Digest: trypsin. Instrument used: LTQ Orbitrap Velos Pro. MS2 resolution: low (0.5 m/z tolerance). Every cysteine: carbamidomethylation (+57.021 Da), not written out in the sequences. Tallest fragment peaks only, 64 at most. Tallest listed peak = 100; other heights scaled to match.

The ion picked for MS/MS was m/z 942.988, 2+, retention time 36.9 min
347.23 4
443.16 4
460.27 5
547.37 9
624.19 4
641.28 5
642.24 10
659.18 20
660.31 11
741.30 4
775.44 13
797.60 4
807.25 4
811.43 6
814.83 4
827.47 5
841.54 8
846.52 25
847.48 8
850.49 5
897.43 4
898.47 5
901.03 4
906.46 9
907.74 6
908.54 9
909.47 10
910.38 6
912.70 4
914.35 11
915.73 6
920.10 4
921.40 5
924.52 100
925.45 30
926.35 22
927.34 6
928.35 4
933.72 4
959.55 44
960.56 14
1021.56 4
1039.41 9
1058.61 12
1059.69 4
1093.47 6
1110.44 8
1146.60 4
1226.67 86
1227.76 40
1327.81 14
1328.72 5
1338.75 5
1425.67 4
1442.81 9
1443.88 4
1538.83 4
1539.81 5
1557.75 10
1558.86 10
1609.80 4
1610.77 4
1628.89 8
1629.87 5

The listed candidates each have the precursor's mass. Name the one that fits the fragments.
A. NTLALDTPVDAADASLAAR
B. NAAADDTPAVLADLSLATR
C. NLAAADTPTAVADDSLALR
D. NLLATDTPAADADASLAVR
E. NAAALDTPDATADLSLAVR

Answer: B, NAAADDTPAVLADLSLATR. Matched ions (b and y): 3 for A, 25 for B, 2 for C, 2 for D and 5 for E.

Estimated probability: 99%
Labelled peaks: [(347.23, "y3+"), (460.27, "y4+"), (547.37, "y5+"), (641.28, "b7-H2O+"), (642.24, "b7-NH3+"), (659.18, "b7+"), (775.44, "y7+"), (814.83, "y16++"), (827.47, "b9+"), (846.52, "y8+"), (847.48, "y8+ isotope"), (850.49, "y17++"), (898.47, "a10+"), (908.54, "b10-H2O+"), (909.47, "b10-NH3+"), (910.38, "b10-NH3+ isotope"), (959.55, "y9+"), (960.56, "y9+ isotope"), (1021.56, "b11-H2O+"), (1039.41, "b11+"), (1058.61, "y10+"), (1059.69, "y10+ isotope"), (1093.47, "b12-NH3+"), (1110.44, "b12+"), (1226.67, "y12+"), (1227.76, "y12+ isotope"), (1327.81, "y13+"), (1328.72, "y13+ isotope"), (1338.75, "b14+"), (1442.81, "y14+"), (1443.88, "y14+ isotope"), (1538.83, "b16+"), (1539.81, "y15-H2O+"), (1557.75, "y15+"), (1558.86, "y15+ isotope"), (1609.80, "b17+"), (1628.89, "y16+"), (1629.87, "y16+ isotope")]